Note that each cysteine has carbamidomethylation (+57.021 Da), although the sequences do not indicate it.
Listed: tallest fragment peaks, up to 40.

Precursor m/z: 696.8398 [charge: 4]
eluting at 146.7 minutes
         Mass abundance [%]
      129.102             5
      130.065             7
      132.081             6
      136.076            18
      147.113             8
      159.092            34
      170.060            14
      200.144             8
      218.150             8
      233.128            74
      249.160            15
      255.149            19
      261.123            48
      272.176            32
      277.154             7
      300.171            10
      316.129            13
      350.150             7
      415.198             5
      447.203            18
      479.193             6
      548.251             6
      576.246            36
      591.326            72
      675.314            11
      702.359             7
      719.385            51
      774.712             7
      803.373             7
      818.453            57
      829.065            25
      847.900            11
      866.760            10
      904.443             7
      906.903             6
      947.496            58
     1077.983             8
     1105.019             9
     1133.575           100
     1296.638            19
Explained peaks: 129.102 y1-H2O, 136.076 immonium Y, 147.113 y1, 159.092 immonium W, 218.150 y2, 272.176 a2, 300.171 b2, 847.900 y16^2, 904.443 y17^2, 1105.019 y21^2
Peptide matches:
- WLYLSENALSSLQPGALDDVENLAK with a calcium ion in place of two protons (+37.947 Da) (unlocalised) - 40%
Observed mass: 2783.330 Da

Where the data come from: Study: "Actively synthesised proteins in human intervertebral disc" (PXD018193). The sample comes from Homo sapiens. Experimental condition: material: annulus fibrosus; treatment: ex vivo explant culture with heavy arginine and lysine in hypoxia (1% oxygen); time: 7 days; medium: arginine- and lysine-free alpha-MEM with 10% dialysed FBS, Arg6 and Lys4. Protease used: trypsin. MS/MS on Orbitrap Fusion Lumos, fragmentation by HCD.